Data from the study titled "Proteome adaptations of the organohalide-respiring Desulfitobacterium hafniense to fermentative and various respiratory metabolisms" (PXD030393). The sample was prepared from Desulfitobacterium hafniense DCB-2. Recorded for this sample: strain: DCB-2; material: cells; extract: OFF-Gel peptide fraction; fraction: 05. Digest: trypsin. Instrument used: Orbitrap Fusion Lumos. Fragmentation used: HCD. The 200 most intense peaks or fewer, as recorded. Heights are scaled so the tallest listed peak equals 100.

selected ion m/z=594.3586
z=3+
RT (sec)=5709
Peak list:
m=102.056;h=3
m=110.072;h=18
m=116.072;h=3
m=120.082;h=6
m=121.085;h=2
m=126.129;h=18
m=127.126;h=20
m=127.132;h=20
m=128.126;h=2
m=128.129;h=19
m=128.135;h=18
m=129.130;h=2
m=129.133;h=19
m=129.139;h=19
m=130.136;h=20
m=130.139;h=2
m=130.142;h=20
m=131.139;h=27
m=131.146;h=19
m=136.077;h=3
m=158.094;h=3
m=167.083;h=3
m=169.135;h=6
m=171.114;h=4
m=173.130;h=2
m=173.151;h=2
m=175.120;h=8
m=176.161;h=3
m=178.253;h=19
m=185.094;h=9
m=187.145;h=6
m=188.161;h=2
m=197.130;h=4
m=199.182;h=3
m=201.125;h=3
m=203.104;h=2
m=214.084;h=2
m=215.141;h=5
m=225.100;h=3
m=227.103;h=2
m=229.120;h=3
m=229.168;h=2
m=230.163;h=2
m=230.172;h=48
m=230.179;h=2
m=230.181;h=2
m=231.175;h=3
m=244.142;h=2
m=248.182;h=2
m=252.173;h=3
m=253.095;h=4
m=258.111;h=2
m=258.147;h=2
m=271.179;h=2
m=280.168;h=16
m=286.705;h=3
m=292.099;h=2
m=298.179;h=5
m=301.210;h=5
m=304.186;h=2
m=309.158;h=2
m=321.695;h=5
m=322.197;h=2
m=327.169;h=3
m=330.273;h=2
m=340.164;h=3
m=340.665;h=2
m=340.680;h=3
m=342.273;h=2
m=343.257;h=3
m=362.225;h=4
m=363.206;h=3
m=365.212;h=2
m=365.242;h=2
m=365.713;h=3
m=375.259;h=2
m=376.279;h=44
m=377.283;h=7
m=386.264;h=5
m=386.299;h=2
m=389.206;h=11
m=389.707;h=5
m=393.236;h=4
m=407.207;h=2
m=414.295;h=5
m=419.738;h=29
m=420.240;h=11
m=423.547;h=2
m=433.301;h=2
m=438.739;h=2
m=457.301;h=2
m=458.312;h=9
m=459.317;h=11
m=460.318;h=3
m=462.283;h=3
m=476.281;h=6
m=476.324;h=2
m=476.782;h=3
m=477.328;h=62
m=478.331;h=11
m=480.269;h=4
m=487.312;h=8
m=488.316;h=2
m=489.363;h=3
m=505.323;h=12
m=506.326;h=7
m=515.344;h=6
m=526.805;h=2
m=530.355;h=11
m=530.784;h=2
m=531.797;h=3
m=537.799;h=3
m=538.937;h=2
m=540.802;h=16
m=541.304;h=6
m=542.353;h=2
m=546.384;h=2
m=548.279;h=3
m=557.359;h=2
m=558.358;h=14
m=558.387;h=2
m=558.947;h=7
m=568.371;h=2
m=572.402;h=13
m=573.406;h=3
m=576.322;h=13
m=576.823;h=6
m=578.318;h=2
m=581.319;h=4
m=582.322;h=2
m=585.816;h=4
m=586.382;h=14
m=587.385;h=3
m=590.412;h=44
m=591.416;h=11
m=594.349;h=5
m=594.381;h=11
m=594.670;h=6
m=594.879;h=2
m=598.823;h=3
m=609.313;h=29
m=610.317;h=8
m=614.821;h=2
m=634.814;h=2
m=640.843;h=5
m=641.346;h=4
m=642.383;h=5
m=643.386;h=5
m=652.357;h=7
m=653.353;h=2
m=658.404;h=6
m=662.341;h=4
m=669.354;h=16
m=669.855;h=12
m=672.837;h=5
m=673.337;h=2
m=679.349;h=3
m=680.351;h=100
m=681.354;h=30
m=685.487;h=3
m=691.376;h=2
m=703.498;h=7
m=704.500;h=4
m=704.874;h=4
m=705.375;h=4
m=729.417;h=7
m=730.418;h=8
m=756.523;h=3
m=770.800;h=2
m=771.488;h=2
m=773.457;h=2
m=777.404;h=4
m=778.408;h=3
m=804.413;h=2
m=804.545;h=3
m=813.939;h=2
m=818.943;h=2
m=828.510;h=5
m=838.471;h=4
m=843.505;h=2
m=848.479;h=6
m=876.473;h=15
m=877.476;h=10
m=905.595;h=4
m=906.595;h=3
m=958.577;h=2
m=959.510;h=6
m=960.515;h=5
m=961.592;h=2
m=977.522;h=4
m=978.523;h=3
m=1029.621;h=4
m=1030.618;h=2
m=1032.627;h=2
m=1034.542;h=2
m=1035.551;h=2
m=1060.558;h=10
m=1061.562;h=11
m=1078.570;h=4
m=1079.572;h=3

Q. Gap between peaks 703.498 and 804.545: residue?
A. Measured gap 101.047 versus residue mass 101.048: a match to threonine (T).

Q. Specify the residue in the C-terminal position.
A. The residue is lysine (K).

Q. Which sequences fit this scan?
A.
#1 (tmt)-YSEAPVTTLITK(tmt), 99%

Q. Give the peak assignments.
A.
* 102.056 = Imm-E
* 126.129 = reporter ion
* 127.126 = reporter ion
* 127.132 = reporter ion
* 128.126 = reporter ion
* 128.129 = reporter ion
* 128.135 = reporter ion
* 129.130 = reporter ion
* 129.133 = reporter ion
* 129.139 = reporter ion
* 130.136 = reporter ion
* 130.139 = reporter ion
* 130.142 = reporter ion
* 131.139 = reporter ion
* 131.146 = reporter ion
* 136.077 = Imm-Y
* 169.135 = int PV-CO
* 173.130 = int VT-CO
* 185.094 = int TT-H2O
* 187.145 = int TL-CO
* 197.130 = int PV
* 201.125 = int VT
* 203.104 = int TT
* 215.141 = int TL
* 230.163 = y2-H2O++
* 230.172 = whole tag
* 231.175 = whole tag iso1
* 280.168 = int PVT-H2O
* 286.705 = y3-H2O++
* 298.179 = int PVT
* 365.242 = a1
* 376.279 = y1
* 377.283 = y1 iso1
* 393.236 = b1
* 459.317 = y2-H2O
* 460.318 = y2-H2O iso1
* 477.328 = y2
* 478.331 = y2 iso1
* 480.269 = b2
* 542.353 = y8-H2O++
* 572.402 = y3-H2O
* 573.406 = y3-H2O iso1
* 581.319 = a3
* 582.322 = a3 iso1
* 590.412 = y3
* 591.416 = y3 iso1
* 609.313 = b3
* 610.317 = b3 iso1
* 652.357 = a4
* 662.341 = b4-H2O
* 680.351 = b4
* 681.354 = b4 iso1
* 685.487 = y4-H2O
* 703.498 = y4
* 704.500 = y4 iso1
* 777.404 = b5
* 778.408 = b5 iso1
* 804.545 = y5
* 848.479 = a6
* 876.473 = b6
* 877.476 = b6 iso1
* 905.595 = y6
* 906.595 = y6 iso1
* 959.510 = b7-H2O
* 960.515 = b7-H2O iso1
* 977.522 = b7
* 978.523 = b7 iso1
* 1060.558 = b8-H2O
* 1061.562 = b8-H2O iso1
* 1078.570 = b8
* 1079.572 = b8 iso1

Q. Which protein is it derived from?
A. Metal-binding protein (Dhaf_4575, B8FWS8), residues 179 to 190.